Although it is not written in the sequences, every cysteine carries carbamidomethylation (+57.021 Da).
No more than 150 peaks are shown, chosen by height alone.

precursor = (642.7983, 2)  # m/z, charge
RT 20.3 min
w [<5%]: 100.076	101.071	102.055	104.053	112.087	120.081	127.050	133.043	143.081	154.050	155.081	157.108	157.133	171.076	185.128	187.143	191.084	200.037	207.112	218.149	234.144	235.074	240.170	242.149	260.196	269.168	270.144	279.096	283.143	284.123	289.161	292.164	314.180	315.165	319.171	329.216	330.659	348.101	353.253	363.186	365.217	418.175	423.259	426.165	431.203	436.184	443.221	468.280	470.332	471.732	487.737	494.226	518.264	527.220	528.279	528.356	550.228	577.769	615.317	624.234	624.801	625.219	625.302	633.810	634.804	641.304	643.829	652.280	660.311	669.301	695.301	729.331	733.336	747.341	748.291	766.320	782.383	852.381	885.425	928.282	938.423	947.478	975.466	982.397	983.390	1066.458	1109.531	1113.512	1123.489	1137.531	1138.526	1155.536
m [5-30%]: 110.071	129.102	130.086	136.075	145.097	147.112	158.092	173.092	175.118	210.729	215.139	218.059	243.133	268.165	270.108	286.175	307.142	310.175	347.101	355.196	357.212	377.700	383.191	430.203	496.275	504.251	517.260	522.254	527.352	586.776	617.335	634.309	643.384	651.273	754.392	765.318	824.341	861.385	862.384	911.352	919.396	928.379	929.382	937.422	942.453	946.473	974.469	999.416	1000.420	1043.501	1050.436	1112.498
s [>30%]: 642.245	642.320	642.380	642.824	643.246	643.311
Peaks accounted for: y1+ (147.112), y2+ (307.142), y3+ (436.184), y4+ (550.228), y5+ (651.273), y6+ (765.318), y7+ (928.379), y8+ (999.416), y9+ (1112.498), b2+ (173.092), b3+ (286.175), b4+ (357.212), y1-H2O+ (129.102), y1-NH3+ (130.086), y3-H2O+ (418.175), y6-NH3+ (748.291), y7-NH3+ (911.352), y8-NH3+ (982.397), b2-H2O+ (155.081), b3-H2O+ (268.165), a2+ (145.097), a4+ (329.216), Imm-E (102.055), Imm-C(cam) (133.043), Imm-Y (136.075), b3-H2O+ iso1 (269.168), y5+ iso1 (652.280), y6+ iso1 (766.320), y7+ iso1 (929.382), y8+ iso1 (1000.420)
Best candidate: ATLAYNTNECK
Posterior probability: 99%
Mods: only the fixed ones
Chemical formula: C53H85N15O20S
Calculated monoisotopic mass: 1283.5816 Da
Error: +0.3 ppm
Cleavages seen: 9 of 10
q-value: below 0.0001
Observed mass: 1283.582 Da
Order taken from the database: A1-T2
Probable second peptide in the scan: RMETAASNLYK/2 at m/z 642.32, with y2+ (310.175), y3+ (423.259), b6+ (660.311), b7+ (747.341), b8+ (861.385), b9+ (974.469), b10+ (1137.531)

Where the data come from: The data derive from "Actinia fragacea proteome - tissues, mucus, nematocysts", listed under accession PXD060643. Species of origin: Actinia fragacea. The sample: material: nematocysts; extract: SDT buffer protein extract, trypsin digest. Digestion protease: trypsin. The spectra were recorded on Q Exactive HF.